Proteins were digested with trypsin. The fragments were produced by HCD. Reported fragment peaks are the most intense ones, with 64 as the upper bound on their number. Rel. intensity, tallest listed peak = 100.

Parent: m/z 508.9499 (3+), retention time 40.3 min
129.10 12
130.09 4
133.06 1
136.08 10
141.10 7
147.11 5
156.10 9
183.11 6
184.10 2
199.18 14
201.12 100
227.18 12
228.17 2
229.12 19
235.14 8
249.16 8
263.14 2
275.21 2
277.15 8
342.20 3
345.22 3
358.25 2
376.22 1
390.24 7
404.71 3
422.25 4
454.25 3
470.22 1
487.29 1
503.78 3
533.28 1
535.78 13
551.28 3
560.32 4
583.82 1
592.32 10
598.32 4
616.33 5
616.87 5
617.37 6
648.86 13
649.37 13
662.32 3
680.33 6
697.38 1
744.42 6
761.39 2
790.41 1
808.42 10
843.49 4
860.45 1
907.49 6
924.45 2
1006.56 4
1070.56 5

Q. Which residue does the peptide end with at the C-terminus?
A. K (lysine).

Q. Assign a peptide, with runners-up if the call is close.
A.
1) DIILYVKEEM(ox)KK - 99%

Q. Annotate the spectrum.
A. y1 147.11, y2 275.21, y3 422.25, y4 551.28, y5 680.33, y6 808.42, y6(2+) 404.71, y7 907.49, y7(2+) 454.25, y8 1070.56, y8(2+) 535.78, y9(2+) 592.32, y10(2+) 648.86, b2 229.12, b3 342.20, y1-H2O 129.10, y1-NH3 130.09, y3-CH4SO 358.25, y4-CH4SO 487.29, y4-H2O 533.28, y5-CH4SO 616.33, y5-H2O 662.32, y6-CH4SO 744.42, y6-H2O 790.41, y7-CH4SO 843.49, y8-CH4SO 1006.56, y8-CH4SO(2+) 503.78, y9-CH4SO(2+) 560.32, y10-CH4SO(2+) 616.87, a2 201.12, int II-CO 199.18, int II 227.18, int VK 228.17, int YV-CO 235.14, int LY-CO 249.16, int YV 263.14, int LY 277.15, int LYV 376.22, int ILY 390.24, imm. Y 136.08, y10-CH4SO(2+) isotope 617.37, y10(2+) isotope 649.37